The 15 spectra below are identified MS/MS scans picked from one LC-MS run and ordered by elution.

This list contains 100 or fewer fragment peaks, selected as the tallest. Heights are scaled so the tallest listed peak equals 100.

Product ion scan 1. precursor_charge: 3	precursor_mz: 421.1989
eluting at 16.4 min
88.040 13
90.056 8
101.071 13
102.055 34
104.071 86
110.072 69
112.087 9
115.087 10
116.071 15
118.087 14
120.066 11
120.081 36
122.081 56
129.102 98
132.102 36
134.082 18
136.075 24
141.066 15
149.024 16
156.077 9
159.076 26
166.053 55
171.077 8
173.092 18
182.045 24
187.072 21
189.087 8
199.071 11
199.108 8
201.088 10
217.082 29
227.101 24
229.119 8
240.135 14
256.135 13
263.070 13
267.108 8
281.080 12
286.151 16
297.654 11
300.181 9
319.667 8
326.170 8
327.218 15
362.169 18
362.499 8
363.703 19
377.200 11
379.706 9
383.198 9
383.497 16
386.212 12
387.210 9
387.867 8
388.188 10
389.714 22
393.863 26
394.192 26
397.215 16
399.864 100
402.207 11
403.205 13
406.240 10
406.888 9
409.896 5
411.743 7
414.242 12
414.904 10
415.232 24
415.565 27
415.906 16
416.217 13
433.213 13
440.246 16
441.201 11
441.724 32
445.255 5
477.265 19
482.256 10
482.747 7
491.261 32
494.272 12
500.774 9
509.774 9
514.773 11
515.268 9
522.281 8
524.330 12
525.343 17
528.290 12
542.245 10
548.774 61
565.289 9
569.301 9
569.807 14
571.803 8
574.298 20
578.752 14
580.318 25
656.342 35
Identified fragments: 88.04 immonium D | 101.07 immonium Q | 102.06 immonium E | 112.09 immonium R-NH3 | 166.05 y1 | 217.08 y2-CH4SO | 256.14 b4-NH3++ | 263.07 y2-H2O | 281.08 y2 | 286.15 b2 | 319.67 b5-H2O++ | 377.20 b6++ | 397.22 b3-NH3 | 399.86 precursor-CH4SO+++ | 414.24 b3 | 433.21 b7-NH3++ | 441.72 b7++ | 482.26 b8-H2O++ | 482.75 b8-NH3++ | 491.26 b8++ | 528.29 b4 | 542.25 y5-CH4SO | 548.77 b9++ | 656.34 b5
Peptide call: REKNQPEVDM(ox)
Confidence: 99%
Alternatives: none close
Modified residues: oxidation on M10
Bonds covered: 8 of 9
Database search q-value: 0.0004
Protein's organism: Homo sapiens

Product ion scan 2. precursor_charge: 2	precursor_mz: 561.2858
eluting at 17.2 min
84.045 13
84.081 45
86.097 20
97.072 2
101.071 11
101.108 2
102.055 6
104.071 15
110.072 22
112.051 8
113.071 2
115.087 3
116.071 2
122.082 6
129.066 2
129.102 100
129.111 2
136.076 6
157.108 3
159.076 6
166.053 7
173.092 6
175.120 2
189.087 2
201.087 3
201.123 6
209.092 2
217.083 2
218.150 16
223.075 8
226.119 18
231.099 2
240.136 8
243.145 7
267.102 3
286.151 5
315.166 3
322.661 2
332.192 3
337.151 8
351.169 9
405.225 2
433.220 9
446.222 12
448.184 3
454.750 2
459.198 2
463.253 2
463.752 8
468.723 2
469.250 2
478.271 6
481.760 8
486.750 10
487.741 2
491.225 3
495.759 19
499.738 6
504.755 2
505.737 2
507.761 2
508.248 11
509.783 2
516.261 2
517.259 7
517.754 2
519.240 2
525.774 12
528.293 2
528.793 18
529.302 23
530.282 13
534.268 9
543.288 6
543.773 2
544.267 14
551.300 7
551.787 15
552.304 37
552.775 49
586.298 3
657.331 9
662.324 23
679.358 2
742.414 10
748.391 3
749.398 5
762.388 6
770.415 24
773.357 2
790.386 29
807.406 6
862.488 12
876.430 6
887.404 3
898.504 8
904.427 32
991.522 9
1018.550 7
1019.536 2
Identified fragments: 84.05 immonium E-H2O | 84.08 immonium K-NH3 | 101.07 immonium Q | 101.11 immonium K | 102.06 immonium E | 201.12 y2-NH3 | 218.15 y2 | 286.15 b2 | 315.17 y3-NH3 | 322.66 b5-H2O++ | 332.19 y3 | 405.23 a3 | 433.22 b3 | 507.76 b8-H2O++ | 508.25 b8-NH3++ | 516.26 b4-H2O | 534.27 b4 | 552.78 precursor-NH3++ | 662.32 b5 | 762.39 a6 | 773.36 b6-NH3 | 790.39 b6 | 876.43 a7 | 887.40 b7-NH3 | 904.43 b7
Peptide call: REFTQQNKA
Confidence: 90%
Alternatives: none close
Modified residues: none
Bonds covered: 6 of 8
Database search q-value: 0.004
Protein's organism: Homo sapiens
Apparently also in the isolation window: RETAQAIKGM(ox)/2 at m/z 560.79, with 166.05 y1 | 223.08 y2 | 351.17 y3 | 586.30 b5 | 657.33 b6 | 770.42 b7 | 898.50 b8

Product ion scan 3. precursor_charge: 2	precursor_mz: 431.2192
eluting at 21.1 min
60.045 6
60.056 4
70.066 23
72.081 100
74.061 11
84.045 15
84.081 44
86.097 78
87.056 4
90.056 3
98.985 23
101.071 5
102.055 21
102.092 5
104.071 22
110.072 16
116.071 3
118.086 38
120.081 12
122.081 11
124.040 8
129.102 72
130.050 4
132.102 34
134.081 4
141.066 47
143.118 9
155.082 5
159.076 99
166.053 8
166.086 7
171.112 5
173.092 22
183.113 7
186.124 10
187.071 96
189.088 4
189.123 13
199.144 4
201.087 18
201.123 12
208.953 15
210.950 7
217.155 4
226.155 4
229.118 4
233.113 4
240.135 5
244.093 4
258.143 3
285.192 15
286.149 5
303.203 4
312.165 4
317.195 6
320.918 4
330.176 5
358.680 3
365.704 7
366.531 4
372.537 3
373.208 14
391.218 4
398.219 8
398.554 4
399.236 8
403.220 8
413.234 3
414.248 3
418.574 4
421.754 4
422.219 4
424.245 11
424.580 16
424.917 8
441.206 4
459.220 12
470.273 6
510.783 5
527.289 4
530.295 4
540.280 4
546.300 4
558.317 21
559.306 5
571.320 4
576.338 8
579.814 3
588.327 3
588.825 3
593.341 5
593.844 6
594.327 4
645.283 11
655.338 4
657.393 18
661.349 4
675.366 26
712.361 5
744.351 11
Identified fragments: 60.05 immonium S | 72.08 immonium V | 84.05 immonium E-H2O | 84.08 immonium K-NH3 | 102.06 immonium E | 118.09 y1 | 159.08 a2 | 187.07 b2 | 199.14 y2-H2O | 217.16 y2 | 244.09 b3 | 330.18 GGSK internal | 422.22 precursor-H2O++ | 645.28 b7 | 675.37 y7 | 744.35 b8
Peptide call: GEGGSKEVV
Confidence: 90%
Alternatives: none close
Modified residues: none
Bonds covered: 4 of 8
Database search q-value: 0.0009
Protein's organism: Homo sapiens

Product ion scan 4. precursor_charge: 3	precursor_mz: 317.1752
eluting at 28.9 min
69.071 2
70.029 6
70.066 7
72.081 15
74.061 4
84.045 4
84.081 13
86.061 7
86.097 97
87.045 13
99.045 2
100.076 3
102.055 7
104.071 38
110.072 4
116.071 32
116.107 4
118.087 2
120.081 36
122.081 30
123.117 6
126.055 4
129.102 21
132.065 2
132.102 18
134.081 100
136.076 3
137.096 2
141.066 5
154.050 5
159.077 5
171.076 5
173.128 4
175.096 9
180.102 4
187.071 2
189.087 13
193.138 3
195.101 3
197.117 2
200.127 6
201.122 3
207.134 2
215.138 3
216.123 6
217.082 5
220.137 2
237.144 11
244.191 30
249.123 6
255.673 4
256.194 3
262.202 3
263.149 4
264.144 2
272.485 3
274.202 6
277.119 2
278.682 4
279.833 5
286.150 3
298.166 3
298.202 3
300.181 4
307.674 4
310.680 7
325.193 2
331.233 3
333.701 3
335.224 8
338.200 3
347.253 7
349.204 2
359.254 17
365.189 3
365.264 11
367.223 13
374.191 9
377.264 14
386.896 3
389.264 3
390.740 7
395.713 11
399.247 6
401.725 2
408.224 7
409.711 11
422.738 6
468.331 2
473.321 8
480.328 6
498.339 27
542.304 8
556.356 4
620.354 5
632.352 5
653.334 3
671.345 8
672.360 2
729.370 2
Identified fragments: 84.05 immonium E-H2O | 84.08 immonium K-NH3 | 86.10 immonium L/I | 102.06 immonium E | 120.08 immonium F | 132.10 y1 | 249.12 a2 | 277.12 b2 | 307.67 b5-H2O++ | 365.19 b6-H2O++ | 374.19 b6++ | 401.73 y7++ | 409.71 b7++ | 632.35 b5 | 729.37 b6-H2O
Peptide call: FERKADAL
Confidence: 85%
Alternatives: none close
Modified residues: none
Bonds covered: 5 of 7
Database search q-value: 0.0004
Protein's organism: Homo sapiens

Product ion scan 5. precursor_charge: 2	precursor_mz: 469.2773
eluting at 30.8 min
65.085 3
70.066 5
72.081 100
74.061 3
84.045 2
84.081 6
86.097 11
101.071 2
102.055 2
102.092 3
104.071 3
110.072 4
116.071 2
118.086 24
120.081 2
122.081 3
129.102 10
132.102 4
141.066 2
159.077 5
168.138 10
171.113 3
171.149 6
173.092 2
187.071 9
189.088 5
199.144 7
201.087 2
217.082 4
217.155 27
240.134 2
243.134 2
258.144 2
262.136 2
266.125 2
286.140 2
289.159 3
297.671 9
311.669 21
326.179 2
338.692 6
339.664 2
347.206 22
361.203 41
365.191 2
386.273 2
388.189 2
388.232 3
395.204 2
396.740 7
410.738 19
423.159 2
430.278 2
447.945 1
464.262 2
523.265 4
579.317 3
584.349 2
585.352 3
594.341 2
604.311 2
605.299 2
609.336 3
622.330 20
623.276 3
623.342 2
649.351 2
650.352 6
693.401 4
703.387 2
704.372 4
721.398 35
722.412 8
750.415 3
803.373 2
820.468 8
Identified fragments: 72.08 immonium V | 84.05 immonium E-H2O | 84.08 immonium K-NH3 | 101.07 immonium Q | 102.06 immonium E | 110.07 immonium H | 118.09 y1 | 199.14 y2-H2O | 217.16 y2 | 240.13 b2-H2O | 258.14 b2 | 262.14 b4++ | 266.13 HQ internal | 311.67 b5++ | 361.20 b6++ | 365.19 HQV internal | 395.20 b3 | 410.74 b7++ | 464.26 HQVV internal | 523.27 b4 | 605.30 b5-NH3 | 622.33 b5 | 693.40 a6 | 703.39 b6-H2O | 704.37 b6-NH3 | 721.40 b6 | 820.47 b7
Peptide call: KEHQVVVV
Confidence: 99%
Alternatives: none close
Modified residues: none
Bonds covered: 6 of 7
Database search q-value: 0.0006
Protein's organism: Homo sapiens

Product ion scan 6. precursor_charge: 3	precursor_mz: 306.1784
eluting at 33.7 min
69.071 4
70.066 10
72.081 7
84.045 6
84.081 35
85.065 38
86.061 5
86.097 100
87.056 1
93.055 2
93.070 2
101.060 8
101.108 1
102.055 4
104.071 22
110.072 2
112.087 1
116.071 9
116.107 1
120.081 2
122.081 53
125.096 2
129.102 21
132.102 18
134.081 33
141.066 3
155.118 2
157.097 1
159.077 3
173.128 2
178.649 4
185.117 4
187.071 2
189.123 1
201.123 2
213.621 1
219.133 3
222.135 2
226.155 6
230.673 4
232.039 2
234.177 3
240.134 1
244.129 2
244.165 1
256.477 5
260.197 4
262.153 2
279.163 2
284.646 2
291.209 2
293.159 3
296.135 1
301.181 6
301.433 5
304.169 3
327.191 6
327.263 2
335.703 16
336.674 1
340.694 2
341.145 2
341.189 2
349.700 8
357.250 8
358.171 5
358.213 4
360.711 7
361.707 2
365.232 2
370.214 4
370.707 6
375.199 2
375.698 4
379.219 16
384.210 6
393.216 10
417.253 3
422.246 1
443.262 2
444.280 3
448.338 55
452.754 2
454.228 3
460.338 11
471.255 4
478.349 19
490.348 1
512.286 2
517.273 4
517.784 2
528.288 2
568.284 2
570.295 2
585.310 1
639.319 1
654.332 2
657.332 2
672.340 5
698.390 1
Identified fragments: 84.05 immonium E-H2O | 84.08 immonium K-NH3 | 86.10 immonium L/I | 87.06 immonium N | 101.11 a1 | 102.06 immonium E | 112.09 immonium R-NH3 | 132.10 y1 | 201.12 y2-H2O | 219.13 y2 | 240.13 b2-H2O | 284.65 b5-NH3++ | 293.16 b5++ | 340.69 b6-H2O++ | 341.19 b6-NH3++ | 349.70 b6++ | 384.21 b7-H2O++ | 393.22 b7++ | 528.29 b4 | 568.28 b5-NH3 | 585.31 b5 | 698.39 b6
Peptide call: KERNGLSL
Confidence: 90%
Alternatives: none close
Modified residues: none
Bonds covered: 4 of 7
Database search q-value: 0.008
Protein's organism: Homo sapiens

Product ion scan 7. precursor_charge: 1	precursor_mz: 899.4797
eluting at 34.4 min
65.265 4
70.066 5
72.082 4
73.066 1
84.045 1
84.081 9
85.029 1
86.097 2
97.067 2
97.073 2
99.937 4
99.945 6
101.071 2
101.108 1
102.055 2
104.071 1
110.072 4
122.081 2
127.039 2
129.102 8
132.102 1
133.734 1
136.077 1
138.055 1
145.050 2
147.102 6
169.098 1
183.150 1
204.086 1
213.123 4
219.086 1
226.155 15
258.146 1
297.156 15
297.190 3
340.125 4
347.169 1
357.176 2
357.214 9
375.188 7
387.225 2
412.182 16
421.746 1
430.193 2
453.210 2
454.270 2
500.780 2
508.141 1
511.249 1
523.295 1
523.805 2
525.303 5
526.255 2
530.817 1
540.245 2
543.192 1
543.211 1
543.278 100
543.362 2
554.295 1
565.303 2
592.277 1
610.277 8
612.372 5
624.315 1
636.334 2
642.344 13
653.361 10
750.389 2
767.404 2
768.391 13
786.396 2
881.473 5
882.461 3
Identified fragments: 70.07 immonium P | 72.08 immonium V | 84.05 immonium E-H2O | 84.08 immonium K-NH3 | 86.10 immonium L/I | 101.07 immonium Q | 101.11 a1 | 102.06 immonium E | 132.10 y1 | 169.10 PA internal | 258.15 b2 | 297.16 PAQ internal | 357.18 y3-H2O | 357.21 b3 | 375.19 y3 | 412.18 PAQD internal | 454.27 b4 | 525.30 b5 | 526.26 y5-NH3 | 543.28 y5 | 636.33 b6-NH3 | 642.34 y6 | 653.36 b6 | 768.39 b7 | 881.47 precursor-H2O | 882.46 precursor-NH3
Peptide call: KEVPAQDL
Confidence: 99%
Alternatives: none close
Modified residues: none
Bonds covered: 6 of 7
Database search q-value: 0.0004
Protein's organism: Homo sapiens

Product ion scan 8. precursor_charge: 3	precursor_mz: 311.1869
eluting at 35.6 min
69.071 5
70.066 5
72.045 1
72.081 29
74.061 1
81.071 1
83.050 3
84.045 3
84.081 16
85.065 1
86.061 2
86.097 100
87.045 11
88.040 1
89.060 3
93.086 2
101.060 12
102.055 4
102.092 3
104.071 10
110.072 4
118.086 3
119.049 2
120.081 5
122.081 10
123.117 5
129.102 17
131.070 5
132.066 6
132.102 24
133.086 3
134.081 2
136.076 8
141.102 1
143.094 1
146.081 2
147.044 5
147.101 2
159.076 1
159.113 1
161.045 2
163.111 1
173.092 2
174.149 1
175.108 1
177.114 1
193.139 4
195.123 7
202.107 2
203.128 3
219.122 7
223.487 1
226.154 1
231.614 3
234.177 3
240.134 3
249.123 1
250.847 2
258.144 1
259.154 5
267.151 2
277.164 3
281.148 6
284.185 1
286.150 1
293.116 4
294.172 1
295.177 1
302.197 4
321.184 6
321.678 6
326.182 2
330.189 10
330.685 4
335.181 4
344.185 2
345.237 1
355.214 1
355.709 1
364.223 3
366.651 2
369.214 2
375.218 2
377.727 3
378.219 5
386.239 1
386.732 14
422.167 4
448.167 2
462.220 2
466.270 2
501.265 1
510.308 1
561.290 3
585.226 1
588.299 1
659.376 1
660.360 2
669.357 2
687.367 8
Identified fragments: 72.08 immonium V | 84.05 immonium E-H2O | 84.08 immonium K-NH3 | 86.10 immonium L/I | 88.04 immonium D | 102.06 immonium E | 132.10 y1 | 240.13 b2-H2O | 258.14 b2 | 335.18 b6-H2O++ | 344.19 b6++ | 369.21 b3-NH3 | 386.24 b3 | 501.27 b4 | 588.30 b5 | 659.38 a6 | 669.36 b6-H2O | 687.37 b6
Peptide call: KEKDSVIL
Confidence: 99%
Alternatives: none close
Modified residues: none
Bonds covered: 6 of 7
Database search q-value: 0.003
Protein's organism: Homo sapiens

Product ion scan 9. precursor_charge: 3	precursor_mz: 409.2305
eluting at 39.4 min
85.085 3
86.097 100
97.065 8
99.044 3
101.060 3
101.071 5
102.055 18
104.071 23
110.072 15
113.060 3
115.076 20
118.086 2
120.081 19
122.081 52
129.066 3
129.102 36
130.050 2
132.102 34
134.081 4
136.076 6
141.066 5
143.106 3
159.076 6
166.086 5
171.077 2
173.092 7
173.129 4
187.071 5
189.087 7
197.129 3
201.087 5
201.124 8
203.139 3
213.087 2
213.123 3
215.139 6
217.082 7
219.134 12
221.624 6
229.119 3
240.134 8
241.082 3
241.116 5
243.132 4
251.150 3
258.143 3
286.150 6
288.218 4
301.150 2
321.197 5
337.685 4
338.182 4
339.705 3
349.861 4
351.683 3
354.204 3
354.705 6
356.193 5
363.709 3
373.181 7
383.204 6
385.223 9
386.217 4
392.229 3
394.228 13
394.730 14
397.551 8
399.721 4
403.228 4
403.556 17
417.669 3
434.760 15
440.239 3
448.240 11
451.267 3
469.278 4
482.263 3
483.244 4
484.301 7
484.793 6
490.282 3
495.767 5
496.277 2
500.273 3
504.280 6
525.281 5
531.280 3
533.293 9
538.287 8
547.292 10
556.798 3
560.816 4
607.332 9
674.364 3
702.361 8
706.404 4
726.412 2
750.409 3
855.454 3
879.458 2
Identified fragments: 86.10 immonium L/I | 102.06 immonium E | 110.07 immonium H | 132.10 y1 | 201.12 y2-H2O | 219.13 y2 | 240.13 b2-H2O | 241.12 b2-NH3 | 258.14 b2 | 338.18 y3-H2O | 354.20 b3-NH3 | 354.71 y6-H2O++ | 356.19 y3 | 363.71 y6++ | 403.23 precursor-H2O+++ | 403.56 precursor-NH3+++ | 451.27 y4-H2O | 469.28 y4 | 482.26 b4-H2O | 483.24 b4-NH3 | 495.77 b8-NH3++ | 500.27 b4 | 504.28 b8++ | 726.41 y6 | 855.45 y7
Peptide call: KELEEKIHSL
Confidence: 99%
Alternatives: none close
Modified residues: none
Bonds covered: 7 of 9
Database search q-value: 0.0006
Protein's organism: Homo sapiens

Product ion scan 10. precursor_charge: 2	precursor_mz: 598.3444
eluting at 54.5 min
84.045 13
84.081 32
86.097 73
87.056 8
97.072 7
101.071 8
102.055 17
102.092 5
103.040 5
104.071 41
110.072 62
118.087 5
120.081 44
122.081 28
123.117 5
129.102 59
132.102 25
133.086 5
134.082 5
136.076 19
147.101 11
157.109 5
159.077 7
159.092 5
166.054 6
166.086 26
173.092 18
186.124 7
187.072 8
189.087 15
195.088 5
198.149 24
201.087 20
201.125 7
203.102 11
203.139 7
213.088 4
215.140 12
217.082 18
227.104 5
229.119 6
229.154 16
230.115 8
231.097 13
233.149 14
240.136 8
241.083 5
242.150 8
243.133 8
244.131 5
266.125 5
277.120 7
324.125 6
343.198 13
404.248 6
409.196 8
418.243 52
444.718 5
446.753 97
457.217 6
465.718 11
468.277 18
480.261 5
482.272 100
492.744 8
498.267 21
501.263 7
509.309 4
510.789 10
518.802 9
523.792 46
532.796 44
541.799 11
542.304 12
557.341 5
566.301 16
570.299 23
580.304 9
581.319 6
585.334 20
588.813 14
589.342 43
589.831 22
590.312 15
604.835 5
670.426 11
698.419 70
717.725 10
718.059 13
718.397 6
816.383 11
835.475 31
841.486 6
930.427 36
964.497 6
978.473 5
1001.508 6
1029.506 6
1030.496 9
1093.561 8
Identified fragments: 84.05 immonium E-H2O | 86.10 immonium L/I | 102.06 immonium E | 110.07 immonium H | 132.10 y1 | 173.09 AT internal | 189.09 ES-CO internal | 195.09 HG internal | 201.13 SI internal | 215.14 y2-H2O | 217.08 ES internal | 230.12 GAT internal | 233.15 y2 | 266.13 HGA internal | 343.20 y4-H2O | 418.24 b7++ | 446.75 b8++ | 480.26 y5-H2O | 482.27 b9++ | 498.27 y5 | 523.79 b10-H2O++ | 532.80 b10++ | 557.34 a5 | 585.33 b5 | 589.34 precursor-H2O++ | 589.83 precursor-NH3++ | 670.43 a6 | 698.42 b6 | 835.48 b7
Peptide call: RESIVLHGATL
Confidence: 99%
Alternatives: none close
Modified residues: none
Bonds covered: 6 of 10
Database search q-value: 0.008
Protein's organism: Homo sapiens

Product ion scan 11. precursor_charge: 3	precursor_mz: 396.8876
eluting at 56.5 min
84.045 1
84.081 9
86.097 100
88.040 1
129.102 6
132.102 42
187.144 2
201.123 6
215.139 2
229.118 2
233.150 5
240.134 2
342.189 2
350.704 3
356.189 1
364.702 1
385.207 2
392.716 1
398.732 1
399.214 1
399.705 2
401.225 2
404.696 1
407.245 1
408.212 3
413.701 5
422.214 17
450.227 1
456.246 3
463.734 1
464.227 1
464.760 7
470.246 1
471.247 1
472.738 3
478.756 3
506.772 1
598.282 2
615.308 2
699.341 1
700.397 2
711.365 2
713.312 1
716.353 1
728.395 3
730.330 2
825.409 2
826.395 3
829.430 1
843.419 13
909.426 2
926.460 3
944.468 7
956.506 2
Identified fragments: 84.05 immonium E-H2O | 84.08 immonium K-NH3 | 86.10 immonium L/I | 88.04 immonium D | 132.10 y1 | 201.12 ID-CO internal | 215.14 y2-H2O | 229.12 ID internal | 233.15 y2 | 240.13 b2-H2O | 356.19 b6-NH3++ | 364.70 b6++ | 413.70 b7-NH3++ | 422.21 b7++ | 456.25 NIDI internal | 470.25 b8-NH3++ | 478.76 b8++ | 598.28 b5-NH3 | 615.31 b5 | 700.40 a6 | 711.37 b6-NH3 | 728.40 b6 | 825.41 b7-H2O | 826.40 b7-NH3 | 843.42 b7 | 956.51 b8
Peptide call: KEKDNIDITL
Confidence: 99%
Alternatives: none close
Modified residues: none
Bonds covered: 5 of 9
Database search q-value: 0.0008

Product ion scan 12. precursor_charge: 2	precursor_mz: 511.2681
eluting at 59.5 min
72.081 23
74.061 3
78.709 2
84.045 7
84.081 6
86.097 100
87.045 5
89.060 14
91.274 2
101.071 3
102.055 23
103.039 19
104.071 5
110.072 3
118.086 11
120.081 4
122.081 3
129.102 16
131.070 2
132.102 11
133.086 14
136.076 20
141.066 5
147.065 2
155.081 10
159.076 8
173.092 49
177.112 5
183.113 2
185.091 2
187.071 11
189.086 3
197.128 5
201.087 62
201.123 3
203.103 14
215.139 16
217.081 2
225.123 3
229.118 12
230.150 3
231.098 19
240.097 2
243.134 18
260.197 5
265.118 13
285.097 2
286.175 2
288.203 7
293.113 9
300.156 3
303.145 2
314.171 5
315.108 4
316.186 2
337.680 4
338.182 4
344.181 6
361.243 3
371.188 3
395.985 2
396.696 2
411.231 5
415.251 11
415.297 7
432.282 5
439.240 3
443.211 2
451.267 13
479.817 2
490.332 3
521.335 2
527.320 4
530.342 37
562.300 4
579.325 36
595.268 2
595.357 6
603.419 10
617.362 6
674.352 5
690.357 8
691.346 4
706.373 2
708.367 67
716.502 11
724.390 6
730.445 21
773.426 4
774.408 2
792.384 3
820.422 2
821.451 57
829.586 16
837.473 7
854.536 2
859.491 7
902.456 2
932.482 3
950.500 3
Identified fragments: 84.05 immonium E-H2O | 86.10 immonium L/I | 101.07 immonium Q | 102.06 immonium E | 132.10 y1 | 136.08 immonium Y | 173.09 a2 | 201.09 b2 | 215.14 EI-CO internal | 225.12 EI-H2O internal | 243.13 EI internal | 286.18 a3 | 288.20 y2 | 314.17 b3 | 411.23 y6++ | 443.21 b4 | 451.27 y3 | 562.30 y4-NH3 | 579.33 y4 | 690.36 y5-H2O | 691.35 y5-NH3 | 708.37 y5 | 821.45 y6 | 932.48 y7-H2O | 950.50 y7
Peptide call: AEIEQYRL
Confidence: 99%
Alternatives: none close
Modified residues: none
Bonds covered: 7 of 7
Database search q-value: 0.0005
Protein's organism: Homo sapiens
Apparently also in the isolation window: YEIERTIV/2 at m/z 511.78, with 118.09 y1 | 293.11 b2 | 617.36 y5 | 730.45 y6 | 792.38 b6 | 859.49 y7

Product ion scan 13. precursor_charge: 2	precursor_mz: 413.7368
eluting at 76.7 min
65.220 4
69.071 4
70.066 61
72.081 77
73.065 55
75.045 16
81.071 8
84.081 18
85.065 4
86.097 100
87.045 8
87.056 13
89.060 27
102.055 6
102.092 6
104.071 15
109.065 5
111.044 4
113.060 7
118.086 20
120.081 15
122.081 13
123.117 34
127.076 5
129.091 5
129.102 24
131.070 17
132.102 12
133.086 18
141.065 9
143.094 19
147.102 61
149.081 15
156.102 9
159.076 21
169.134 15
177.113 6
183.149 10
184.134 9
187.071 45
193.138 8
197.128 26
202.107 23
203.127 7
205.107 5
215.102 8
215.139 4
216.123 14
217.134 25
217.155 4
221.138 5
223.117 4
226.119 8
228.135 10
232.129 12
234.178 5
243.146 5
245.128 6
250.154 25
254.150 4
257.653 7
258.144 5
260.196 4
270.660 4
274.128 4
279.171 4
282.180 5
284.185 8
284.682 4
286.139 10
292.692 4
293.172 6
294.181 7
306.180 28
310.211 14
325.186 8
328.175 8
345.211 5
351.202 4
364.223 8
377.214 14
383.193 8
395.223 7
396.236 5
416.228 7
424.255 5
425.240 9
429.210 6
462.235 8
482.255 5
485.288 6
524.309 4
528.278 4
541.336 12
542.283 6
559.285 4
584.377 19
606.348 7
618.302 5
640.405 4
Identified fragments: 70.07 immonium P | 72.08 immonium V | 86.10 immonium L/I | 87.06 immonium N | 102.06 immonium E | 118.09 y1 | 159.08 a2 | 187.07 b2 | 215.10 y2-NH3 | 232.13 y2 | 258.14 a3 | 286.14 b3 | 310.21 PVL internal | 345.21 y3 | 383.19 b4 | 424.26 PVLN internal | 425.24 EVPV internal | 482.26 b5 | 524.31 y5-NH3 | 541.34 y5 | 640.41 y6
Peptide call: GEVPVLNV
Confidence: 99%
Alternatives: none close
Modified residues: none
Bonds covered: 6 of 7
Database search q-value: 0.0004
Protein's organism: Homo sapiens

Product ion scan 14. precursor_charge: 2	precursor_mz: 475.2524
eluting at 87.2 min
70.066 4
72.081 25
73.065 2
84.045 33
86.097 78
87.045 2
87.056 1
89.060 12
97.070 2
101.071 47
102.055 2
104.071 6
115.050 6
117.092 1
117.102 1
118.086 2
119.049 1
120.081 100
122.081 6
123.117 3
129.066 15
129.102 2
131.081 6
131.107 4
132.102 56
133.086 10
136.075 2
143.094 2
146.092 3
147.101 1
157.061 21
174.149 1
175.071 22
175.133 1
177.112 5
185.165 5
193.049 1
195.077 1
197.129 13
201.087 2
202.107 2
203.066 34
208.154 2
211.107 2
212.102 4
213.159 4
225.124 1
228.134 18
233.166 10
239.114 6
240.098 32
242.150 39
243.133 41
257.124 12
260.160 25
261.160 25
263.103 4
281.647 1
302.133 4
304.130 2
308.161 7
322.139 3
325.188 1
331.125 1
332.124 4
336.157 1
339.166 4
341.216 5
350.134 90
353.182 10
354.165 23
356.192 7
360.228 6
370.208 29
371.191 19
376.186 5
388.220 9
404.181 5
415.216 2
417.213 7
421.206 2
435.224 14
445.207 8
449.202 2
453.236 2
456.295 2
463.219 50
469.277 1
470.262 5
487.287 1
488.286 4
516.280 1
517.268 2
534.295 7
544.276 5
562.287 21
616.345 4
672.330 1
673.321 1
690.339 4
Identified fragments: 72.08 immonium V | 84.05 immonium Q-NH3 | 86.10 immonium L/I | 101.07 immonium Q | 120.08 immonium F | 132.10 y1 | 175.07 a2 | 185.17 LV-CO internal | 203.07 b2 | 213.16 LV internal | 228.13 VQ internal | 233.17 FL-CO internal | 242.15 y2-H2O | 243.13 y2-NH3 | 257.12 QQ internal | 260.16 y2 | 261.16 FL internal | 263.10 DF internal | 322.14 a3 | 332.12 b3-H2O | 341.22 LVQ internal | 350.13 b3 | 356.19 VQQ internal | 360.23 FLV internal | 370.21 y3-H2O | 371.19 y3-NH3 | 376.19 DFL internal | 388.22 y3 | 435.22 a4 | 445.21 b4-H2O | 463.22 b4 | 469.28 y4-H2O | 470.26 y4-NH3 | 487.29 y4 | 488.29 FLVQ internal | 534.30 a5 | 544.28 b5-H2O | 562.29 b5 | 672.33 b6-H2O | 673.32 b6-NH3 | 690.34 b6
Peptide call: SDFLVQQL
Confidence: 99%
Alternatives: none close
Modified residues: none
Bonds covered: 6 of 7
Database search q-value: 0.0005
Protein's organism: Homo sapiens

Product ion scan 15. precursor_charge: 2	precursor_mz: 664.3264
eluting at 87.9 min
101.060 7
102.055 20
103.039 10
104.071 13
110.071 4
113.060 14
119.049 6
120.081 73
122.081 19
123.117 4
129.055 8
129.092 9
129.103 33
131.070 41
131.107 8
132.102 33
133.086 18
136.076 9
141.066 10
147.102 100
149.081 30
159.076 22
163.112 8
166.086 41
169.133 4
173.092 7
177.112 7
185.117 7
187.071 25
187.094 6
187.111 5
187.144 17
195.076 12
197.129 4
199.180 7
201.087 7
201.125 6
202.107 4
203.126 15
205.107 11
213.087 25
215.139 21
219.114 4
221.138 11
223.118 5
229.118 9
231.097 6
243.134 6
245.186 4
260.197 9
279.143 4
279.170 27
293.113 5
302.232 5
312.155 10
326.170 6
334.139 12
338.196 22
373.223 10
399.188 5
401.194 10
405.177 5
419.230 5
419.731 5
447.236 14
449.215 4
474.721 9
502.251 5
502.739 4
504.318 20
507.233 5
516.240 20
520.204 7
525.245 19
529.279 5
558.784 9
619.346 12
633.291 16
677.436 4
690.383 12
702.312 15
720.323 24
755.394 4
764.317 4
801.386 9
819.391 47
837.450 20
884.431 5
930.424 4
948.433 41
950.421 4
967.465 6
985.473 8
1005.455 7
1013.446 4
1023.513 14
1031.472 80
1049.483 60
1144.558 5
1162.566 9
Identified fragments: 102.06 immonium E | 120.08 immonium F | 166.09 y1 | 279.17 y2 | 401.19 b7-H2O++ | 405.18 b3 | 474.72 b8++ | 516.24 b9-H2O++ | 520.20 b4 | 525.25 b9++ | 633.29 b5 | 702.31 b6-H2O | 720.32 b6 | 755.39 b7-CH4SO | 801.39 b7-H2O | 819.39 b7 | 884.43 b8-CH4SO | 930.42 b8-H2O | 948.43 b8 | 1031.47 b9-H2O | 1049.48 b9 | 1144.56 b10-H2O | 1162.57 b10
Peptide call: KEM(ox)DLSVETLF
Confidence: 99%
Alternatives: none close
Modified residues: oxidation on M3
Bonds covered: 8 of 10
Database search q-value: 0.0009
Protein's organism: Homo sapiens

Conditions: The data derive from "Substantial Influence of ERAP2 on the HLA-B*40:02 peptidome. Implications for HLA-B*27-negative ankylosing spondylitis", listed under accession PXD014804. Taxon: Homo sapiens. The study asks how the aminopeptidase ERAP2 shapes the peptide repertoire presented by HLA-B*40:02, an MHC class I allele linked to ankylosing spondylitis. HLA-B*40:02-bound peptides from wild-type and CRISPR ERAP2-knockout C1R-B*40:02 transfectant cells were compared by label-free quantitative LC-MS/MS, with three independent preparations per cell line. There was no protease digestion in this experiment. For these measurements the instrument was Q Exactive and fragmentation was done by HCD.